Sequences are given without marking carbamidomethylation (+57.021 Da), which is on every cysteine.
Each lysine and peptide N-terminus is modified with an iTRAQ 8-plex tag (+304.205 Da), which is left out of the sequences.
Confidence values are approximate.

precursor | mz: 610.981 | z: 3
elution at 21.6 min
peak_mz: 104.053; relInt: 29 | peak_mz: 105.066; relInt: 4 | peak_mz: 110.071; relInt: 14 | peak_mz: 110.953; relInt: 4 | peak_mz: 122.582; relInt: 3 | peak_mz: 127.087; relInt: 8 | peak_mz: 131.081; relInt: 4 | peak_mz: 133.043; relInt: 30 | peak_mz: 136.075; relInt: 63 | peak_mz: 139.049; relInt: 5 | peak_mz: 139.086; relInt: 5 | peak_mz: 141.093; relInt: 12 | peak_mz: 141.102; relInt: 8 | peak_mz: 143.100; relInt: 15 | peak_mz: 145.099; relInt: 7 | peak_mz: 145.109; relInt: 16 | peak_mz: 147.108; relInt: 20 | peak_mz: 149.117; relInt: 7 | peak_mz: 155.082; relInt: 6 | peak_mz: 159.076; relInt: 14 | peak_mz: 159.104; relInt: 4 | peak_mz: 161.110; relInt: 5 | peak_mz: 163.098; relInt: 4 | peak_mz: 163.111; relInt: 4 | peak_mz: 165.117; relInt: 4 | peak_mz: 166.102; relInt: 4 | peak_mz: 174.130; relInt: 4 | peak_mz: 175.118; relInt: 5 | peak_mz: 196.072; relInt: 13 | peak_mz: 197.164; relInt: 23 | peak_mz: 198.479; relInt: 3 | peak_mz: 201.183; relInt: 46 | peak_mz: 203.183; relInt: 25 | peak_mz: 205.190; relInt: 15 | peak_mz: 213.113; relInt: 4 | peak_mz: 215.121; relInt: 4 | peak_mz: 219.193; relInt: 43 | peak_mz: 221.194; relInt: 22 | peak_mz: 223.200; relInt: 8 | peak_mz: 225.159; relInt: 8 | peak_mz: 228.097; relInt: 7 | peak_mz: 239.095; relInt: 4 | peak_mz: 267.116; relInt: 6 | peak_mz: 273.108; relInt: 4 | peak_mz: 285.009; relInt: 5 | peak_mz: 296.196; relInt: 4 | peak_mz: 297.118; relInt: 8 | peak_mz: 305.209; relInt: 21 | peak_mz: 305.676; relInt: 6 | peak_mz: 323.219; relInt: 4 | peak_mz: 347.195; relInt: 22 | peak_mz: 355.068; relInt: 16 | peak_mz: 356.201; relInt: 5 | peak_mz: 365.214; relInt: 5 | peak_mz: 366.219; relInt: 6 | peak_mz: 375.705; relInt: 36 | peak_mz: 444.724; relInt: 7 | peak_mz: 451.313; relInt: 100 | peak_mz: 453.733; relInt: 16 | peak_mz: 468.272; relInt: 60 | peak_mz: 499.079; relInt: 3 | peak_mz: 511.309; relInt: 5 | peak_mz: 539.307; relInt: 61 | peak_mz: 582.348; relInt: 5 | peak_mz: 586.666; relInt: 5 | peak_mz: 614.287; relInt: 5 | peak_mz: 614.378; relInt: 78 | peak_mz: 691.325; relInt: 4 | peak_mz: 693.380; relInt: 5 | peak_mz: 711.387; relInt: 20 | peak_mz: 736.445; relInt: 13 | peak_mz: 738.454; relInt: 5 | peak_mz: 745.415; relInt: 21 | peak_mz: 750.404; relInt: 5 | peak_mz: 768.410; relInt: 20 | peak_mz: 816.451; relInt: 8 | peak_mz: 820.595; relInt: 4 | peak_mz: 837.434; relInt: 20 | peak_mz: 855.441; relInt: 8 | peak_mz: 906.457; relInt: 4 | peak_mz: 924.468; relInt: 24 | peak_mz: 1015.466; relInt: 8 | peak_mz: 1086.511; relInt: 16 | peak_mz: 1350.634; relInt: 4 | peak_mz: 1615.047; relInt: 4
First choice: YAATGSCAMYK (99%)
Molecular formula: C66[13C]14H127N19[15N]2O23S2; Monoisotopic mass: 1829.9266 Da; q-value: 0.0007; Neutral mass: 1829.921 Da
Labelled peaks: {"104.053": "immonium M", "131.081": "int. TG-CO", "133.043": "immonium C(cam)", "136.075": "immonium Y", "159.076": "int. TG", "305.209": "cleaved tag", "451.313": "y1", "468.272": "b1", "511.309": "a2", "539.307": "b2", "582.348": "a3", "614.378": "y2", "693.380": "b4-H2O", "711.387": "b4", "745.415": "y3", "750.404": "b5-H2O", "768.410": "b5", "816.451": "y4", "837.434": "b6-H2O", "855.441": "b6", "1015.466": "b7", "1086.511": "b8"}

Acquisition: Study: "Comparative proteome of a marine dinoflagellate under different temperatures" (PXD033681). The sample material stems from Prorocentrum donghaiense. Sample details: material: cells; medium: K medium in filtered seawater (30 psu); itraq mix: 19, 22, 25 and 28 °C, two biological replicates each. Digest: trypsin. Mass spectrometer: Q Exactive. Fragmentation method: HCD.